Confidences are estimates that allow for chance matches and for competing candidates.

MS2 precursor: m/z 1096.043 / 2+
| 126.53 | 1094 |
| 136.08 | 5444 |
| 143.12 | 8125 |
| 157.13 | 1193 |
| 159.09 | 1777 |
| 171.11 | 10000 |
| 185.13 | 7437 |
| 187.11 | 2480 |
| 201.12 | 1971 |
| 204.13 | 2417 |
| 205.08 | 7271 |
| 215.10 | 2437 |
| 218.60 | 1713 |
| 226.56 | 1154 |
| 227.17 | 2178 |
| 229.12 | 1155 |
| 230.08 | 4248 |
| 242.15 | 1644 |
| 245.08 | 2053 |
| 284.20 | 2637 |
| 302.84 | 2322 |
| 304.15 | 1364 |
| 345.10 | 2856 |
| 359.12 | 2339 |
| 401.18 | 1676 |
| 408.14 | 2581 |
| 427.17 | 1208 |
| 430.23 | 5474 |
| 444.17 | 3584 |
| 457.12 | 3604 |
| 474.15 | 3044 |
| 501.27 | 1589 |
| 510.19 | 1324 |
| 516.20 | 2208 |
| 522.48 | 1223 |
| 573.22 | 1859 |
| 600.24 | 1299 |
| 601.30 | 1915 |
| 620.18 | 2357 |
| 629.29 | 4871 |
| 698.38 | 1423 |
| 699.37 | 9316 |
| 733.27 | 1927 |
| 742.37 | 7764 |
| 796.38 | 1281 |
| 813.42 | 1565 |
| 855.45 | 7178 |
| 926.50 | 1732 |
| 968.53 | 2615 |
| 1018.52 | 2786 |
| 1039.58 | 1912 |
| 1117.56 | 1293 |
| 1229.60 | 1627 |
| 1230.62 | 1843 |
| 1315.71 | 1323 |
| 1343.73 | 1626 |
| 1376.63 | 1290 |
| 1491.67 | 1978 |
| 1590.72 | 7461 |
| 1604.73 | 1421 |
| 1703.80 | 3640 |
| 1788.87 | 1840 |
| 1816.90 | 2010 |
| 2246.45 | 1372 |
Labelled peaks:
205.08 → y2
304.15 → y3
501.27 → y9^2+
215.10 → b2
444.17 → b4
573.22 → b5
1590.72 → b13
1703.80 → b14
1816.90 → b15
187.11 → a2
242.15 → internal AVA
284.20 → internal LAV
345.10 → internal DND
359.12 → internal NDE
401.18 → internal RDE
408.14 → internal DEY
474.15 → internal DNDE
516.20 → internal DRDE
136.08 → Y immonium
Top candidate: VDNDEYLLLDRDEILAVAD
Estimated probability: 99%
Modified residues: none
Molecular formula: C95H151N23O36
Matched intensity: 31%
Cleavages seen: 9 of 18
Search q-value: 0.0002
Neutral mass: 2190.071 Da

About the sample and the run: The sample: material: conidial surface peptides (trypsin shaving); medium: potato dextrose agar. The peptides result from digestion with trypsin. Recorded on Q Exactive HF.